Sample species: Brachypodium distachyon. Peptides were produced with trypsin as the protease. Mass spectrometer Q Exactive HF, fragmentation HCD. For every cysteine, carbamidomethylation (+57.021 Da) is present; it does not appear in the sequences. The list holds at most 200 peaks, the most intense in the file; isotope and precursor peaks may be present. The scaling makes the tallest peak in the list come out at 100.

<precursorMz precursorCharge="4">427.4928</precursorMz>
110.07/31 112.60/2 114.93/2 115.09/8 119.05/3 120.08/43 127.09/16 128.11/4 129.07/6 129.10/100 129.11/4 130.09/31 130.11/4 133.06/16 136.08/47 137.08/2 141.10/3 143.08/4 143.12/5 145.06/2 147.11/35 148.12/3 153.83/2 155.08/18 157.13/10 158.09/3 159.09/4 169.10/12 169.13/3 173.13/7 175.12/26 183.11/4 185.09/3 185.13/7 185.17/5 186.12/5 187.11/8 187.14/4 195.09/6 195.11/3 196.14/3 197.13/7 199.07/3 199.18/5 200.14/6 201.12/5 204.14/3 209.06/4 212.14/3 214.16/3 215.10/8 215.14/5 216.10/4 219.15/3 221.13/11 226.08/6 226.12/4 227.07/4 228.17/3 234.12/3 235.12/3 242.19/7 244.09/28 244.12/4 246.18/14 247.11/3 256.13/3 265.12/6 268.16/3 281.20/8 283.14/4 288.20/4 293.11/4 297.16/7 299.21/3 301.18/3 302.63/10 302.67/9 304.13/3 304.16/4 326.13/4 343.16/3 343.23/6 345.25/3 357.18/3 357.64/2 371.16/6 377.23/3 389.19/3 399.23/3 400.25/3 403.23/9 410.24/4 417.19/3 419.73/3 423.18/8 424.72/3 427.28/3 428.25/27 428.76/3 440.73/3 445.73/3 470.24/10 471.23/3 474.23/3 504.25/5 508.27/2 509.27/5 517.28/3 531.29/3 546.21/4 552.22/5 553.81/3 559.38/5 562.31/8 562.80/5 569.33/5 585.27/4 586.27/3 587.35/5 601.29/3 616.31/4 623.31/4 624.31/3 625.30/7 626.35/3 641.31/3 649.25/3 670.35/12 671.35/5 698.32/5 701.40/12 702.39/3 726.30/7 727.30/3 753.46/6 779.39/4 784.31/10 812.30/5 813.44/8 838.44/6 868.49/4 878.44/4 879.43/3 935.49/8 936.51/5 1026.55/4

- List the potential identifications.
  VDQLKPGTN(deam)GHTLVVK (confidence 98%)

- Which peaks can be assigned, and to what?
    110.07 imm H
  129.10 y_1-H2O+
  130.09 y_1-NH3+
  130.11 y_1-H2O+ iso1
  147.11 y_1+
  148.12 y_1+ iso1
  173.13 y_3++
  187.11 a_2+
  215.10 b_2+
  228.17 y_2-H2O+
  246.18 y_2+
  256.13 internal PGT
  326.13 b_3-NH3+
  343.16 b_3+
  345.25 y_3+
  357.18 internal DQL
  371.16 internal PGTN(deam)
  377.23 y_7++
  559.38 y_5+
  562.31 y_11++
  616.31 b_12-H2O++
  625.30 b_12++
  626.35 y_12++
  753.46 y_7+
  868.49 y_8+
  1026.55 y_10+

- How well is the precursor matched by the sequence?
  Error +3.4 ppm vs. calculated m/z 427.4913.